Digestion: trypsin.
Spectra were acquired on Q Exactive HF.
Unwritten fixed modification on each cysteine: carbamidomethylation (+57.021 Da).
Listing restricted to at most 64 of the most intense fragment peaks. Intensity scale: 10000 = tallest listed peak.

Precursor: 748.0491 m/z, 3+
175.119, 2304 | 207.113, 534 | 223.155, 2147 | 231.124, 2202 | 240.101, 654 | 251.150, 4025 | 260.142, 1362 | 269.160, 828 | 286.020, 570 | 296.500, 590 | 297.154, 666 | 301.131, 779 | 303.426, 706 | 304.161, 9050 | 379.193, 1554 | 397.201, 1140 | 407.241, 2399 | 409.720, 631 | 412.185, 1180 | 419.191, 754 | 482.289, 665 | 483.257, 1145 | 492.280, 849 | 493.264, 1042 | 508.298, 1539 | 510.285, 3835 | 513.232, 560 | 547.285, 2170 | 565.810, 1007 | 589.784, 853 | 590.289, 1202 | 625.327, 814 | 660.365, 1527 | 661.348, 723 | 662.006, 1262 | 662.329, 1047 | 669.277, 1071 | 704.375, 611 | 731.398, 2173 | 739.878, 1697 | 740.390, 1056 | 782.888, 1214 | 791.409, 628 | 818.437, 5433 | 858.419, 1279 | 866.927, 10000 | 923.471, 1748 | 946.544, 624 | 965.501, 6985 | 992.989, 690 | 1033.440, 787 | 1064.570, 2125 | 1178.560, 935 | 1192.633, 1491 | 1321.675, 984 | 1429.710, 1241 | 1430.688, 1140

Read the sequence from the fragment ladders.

A neutral mass of 2241.125 Da follows from the precursor at m/z 748.0491 with charge 3+.

In the y series, reading runs from the C-terminus and begins at water plus a proton (19.018):
y1 175.119: +156.101 = R
y2 304.161: +129.042 = E
y3 419.191: +115.030 = D
y4 547.285: +128.094 = K
y5 660.365: +113.080 = L/I
y6 731.398: +71.033 = A
y7 818.437: +87.039 = S
y8 965.501: +147.064 = F
y9 1064.570: +99.069 = V
y10 1192.633: +128.063 = Q
y11 1321.675: +129.042 = E
Subtracting the last y ion from MH+: 920.46 = an unassigned stretch

b fragments, read from the N-terminus, starting with one proton (1.007):
b2 260.142: +259.135 = a gap consistent with K + M
b3 397.201: +137.059 = H
b4 510.285: +113.084 = L/I
b(n) 1178.560: +668.275 = an unassigned stretch

Given the precursor mass, the b ion at 510.285 and the y ion at 1321.675 break bonds that are 411.18 apart: an unassigned stretch

Sequence with mass gaps: [259.135]HL[411.18]EQVFSALKDER. Mass does not tell L from I, so L stands for either.

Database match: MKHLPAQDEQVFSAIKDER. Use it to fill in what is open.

- MK: calculated 259.135, observed 259.135
- PAQD: calculated 411.175, observed 411.18
Whole peptide: calculated 2241.121 Da, measured 2241.125.

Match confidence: 99%
Ions assigned:
866.927,y15++
304.161,y2
965.501,y8
818.437,y7
251.150,int. HL
510.285,b4
175.119,y1
731.398,y6
547.285,y4
223.155,int. HL-CO
1064.570,y9
923.471,y16++
379.193,b3-H2O
660.365,y5
1192.633,y10
260.142,b2
858.419,y15-NH3++
782.888,y13++
590.289,b10++ M+1
412.185,int. PAQD
483.257,y8++
397.201,b3
493.264,b4-NH3
1321.675,y11
1178.560,b10
589.784,b10++
492.280,b4-H2O
419.191,y3
661.348,y11++
297.154,int. PAQ
482.289,a4
409.720,y7++